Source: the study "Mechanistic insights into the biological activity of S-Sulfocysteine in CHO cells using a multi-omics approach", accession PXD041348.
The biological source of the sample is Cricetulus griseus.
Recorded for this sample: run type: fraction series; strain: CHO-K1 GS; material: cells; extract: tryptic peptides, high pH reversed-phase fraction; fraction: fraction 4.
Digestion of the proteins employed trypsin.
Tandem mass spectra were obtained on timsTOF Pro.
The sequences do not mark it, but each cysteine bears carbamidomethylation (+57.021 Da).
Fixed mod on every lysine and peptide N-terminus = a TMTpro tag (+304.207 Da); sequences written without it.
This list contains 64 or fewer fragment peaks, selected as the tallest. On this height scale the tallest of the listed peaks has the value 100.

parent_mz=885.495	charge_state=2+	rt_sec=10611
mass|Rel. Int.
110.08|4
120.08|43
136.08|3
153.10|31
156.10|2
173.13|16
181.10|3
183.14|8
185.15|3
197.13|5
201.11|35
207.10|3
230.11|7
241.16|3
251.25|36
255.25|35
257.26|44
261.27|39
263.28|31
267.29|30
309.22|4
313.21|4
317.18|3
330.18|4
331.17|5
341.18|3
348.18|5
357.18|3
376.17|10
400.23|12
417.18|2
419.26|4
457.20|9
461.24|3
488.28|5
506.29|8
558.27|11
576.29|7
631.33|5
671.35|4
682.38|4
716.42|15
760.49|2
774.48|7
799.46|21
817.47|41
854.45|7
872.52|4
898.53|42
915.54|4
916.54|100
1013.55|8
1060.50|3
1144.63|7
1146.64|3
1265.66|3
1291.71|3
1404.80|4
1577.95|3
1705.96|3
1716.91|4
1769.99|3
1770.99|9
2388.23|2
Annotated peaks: 120.08 F immonium, 348.18 y3-H2O, 376.17 internal PMF, 419.26 b1, 488.28 b2-H2O, 506.29 b2, 576.29 internal PMFLS, 716.42 b4, 799.46 b5-H2O, 817.47 b5, 854.45 y7, 898.53 b6-H2O, 916.54 b6, 1144.63 b8, 1291.71 b9, 1404.80 b10, 1769.99 precursor
Ranking: {"NSPLTVPMFLSLF": "99%"}
PTMs: only the fixed ones; Calculated mass: 1768.9758 Da; Bonds covered: 8 of 12; Neutral mass: 1768.975 Da; Specificity: one end was not made by the enzyme; Order not fixed by the main ion series: P3-L4, P7-M8, S11-F13